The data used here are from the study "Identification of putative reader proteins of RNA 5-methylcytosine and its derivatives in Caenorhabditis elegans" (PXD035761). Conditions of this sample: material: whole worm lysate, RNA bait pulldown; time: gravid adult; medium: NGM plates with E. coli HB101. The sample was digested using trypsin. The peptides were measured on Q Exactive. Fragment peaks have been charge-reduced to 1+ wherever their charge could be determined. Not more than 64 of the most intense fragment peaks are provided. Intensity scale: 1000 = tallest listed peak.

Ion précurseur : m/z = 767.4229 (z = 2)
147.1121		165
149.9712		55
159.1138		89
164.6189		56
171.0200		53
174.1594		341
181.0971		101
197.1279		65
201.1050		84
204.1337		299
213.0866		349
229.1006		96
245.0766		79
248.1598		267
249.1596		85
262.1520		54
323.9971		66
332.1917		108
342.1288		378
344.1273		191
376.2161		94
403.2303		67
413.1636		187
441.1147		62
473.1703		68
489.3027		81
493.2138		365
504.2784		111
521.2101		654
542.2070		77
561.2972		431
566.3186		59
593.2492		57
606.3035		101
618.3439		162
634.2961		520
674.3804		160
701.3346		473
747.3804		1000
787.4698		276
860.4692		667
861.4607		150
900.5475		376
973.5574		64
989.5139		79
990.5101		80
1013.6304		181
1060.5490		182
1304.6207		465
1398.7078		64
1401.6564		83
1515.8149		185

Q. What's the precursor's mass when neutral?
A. The expression (m/z − 1.00728) × 2 evaluates to 1532.831 Da.

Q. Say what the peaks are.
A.
* 147.1121 = y1
* 204.1337 = y2
* 332.1917 = y4
* 403.2303 = y5
* 493.2138 = a5
* 504.2784 = y6
* 521.2101 = b5
* 561.2972 = y7
* 566.3186 = b11++
* 606.3035 = a6
* 634.2961 = b6
* 674.3804 = y8
* 747.3804 = b7
* 787.4698 = y9
* 860.4692 = b8
* 900.5475 = y10
* 973.5574 = b9
* 1013.6304 = y11

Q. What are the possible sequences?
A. {"(-17.03)-QSQGHLLLIGTAGAGK": "99%"}